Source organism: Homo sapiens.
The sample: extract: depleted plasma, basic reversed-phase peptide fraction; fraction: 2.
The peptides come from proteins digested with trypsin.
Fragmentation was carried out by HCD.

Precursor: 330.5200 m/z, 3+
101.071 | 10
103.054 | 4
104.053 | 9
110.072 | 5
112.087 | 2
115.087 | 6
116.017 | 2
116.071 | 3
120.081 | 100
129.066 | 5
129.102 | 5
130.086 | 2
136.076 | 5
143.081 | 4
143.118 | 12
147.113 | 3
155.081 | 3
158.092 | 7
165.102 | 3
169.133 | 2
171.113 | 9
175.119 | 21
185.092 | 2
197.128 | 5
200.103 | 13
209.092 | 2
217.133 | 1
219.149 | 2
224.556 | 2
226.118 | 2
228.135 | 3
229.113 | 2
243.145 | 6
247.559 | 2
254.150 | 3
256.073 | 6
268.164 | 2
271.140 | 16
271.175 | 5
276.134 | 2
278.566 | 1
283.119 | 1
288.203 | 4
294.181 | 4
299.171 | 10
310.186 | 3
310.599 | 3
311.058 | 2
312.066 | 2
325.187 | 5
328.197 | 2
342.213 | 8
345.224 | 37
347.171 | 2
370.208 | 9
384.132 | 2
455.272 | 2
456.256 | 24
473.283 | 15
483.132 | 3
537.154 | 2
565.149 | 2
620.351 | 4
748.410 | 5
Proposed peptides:
1) VAAGAFQGLR (90%)
PTMs: none
Calculated monoisotopic mass: 988.5454 Da
Error: -7.3 ppm
Intensity explained: 74%
Taxon: Homo sapiens
Observed mass: 988.538 Da
Stretches of unproven order: V1-A2
Annotated peaks: imm Q 101.07 | imm R-NH3 112.09 | AA-CO internal 115.09 | imm F 120.08 | AG internal 129.07 | AA internal 143.08 | a2 143.12 | y1-NH3 158.09 | b2 171.11 | y1 175.12 | AAG internal 200.10 | AAGA internal 271.14 | y2-NH3 271.18 | FQ internal 276.13 | y2 288.20 | b4 299.17 | y3-NH3 328.20 | a5 342.21 | y3 345.22 | AFQ internal 347.17 | b5 370.21 | y4-H2O 455.27 | y4-NH3 456.26 | y4 473.28 | y5 620.35 | y7 748.41